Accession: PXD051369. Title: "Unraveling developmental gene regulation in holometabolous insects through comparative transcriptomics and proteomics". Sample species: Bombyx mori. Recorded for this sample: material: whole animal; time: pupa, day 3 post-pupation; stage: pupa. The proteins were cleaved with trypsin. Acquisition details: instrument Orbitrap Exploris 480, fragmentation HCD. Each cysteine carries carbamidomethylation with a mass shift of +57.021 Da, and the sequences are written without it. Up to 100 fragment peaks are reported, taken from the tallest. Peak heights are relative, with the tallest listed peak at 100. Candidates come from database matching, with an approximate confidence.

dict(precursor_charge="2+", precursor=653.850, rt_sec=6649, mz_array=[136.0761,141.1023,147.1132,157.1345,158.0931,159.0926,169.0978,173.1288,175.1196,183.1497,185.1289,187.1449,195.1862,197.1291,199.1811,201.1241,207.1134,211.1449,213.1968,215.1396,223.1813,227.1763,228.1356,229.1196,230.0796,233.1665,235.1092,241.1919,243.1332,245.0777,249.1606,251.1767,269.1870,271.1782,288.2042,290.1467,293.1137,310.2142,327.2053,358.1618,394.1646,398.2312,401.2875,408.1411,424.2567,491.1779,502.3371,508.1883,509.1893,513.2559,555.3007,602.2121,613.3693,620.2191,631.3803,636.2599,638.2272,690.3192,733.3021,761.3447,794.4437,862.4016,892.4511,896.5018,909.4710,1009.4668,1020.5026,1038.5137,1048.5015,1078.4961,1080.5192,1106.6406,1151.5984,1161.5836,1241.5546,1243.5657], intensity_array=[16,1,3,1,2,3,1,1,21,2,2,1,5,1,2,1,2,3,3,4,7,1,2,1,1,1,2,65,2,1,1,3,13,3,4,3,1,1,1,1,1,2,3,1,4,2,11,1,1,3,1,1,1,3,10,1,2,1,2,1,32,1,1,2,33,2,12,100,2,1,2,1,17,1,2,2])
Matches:
- (ac)-LIEDYETIIR (0.80)
- other (0.20)
Measured neutral mass: 1305.685 Da
Assignments: imm Y = 136.0761, y1-NH3 = 158.0931, y1 = 175.1196, internal-TI-CO = 187.1449, internal-TI-H2O = 197.1291, internal-II-CO = 199.1811, internal-TI = 215.1396, internal-II = 227.1763, a2 = 241.1919, internal-IE = 243.1332, internal-ED = 245.0777, b2-H2O = 251.1767, b2 = 269.1870, y2-NH3 = 271.1782, y2 = 288.2042, internal-YE = 293.1137, internal-IED = 358.1618, internal-YET = 394.1646, b3 = 398.2312, y3 = 401.2875, internal-EDY = 408.1411, y4 = 502.3371, internal-DYET = 509.1893, b4 = 513.2559, y5-H2O = 613.3693, y5 = 631.3803, y6 = 794.4437, y7-NH3 = 892.4511, y7 = 909.4710, y8-H2O = 1020.5026, y8 = 1038.5137, y9 = 1151.5984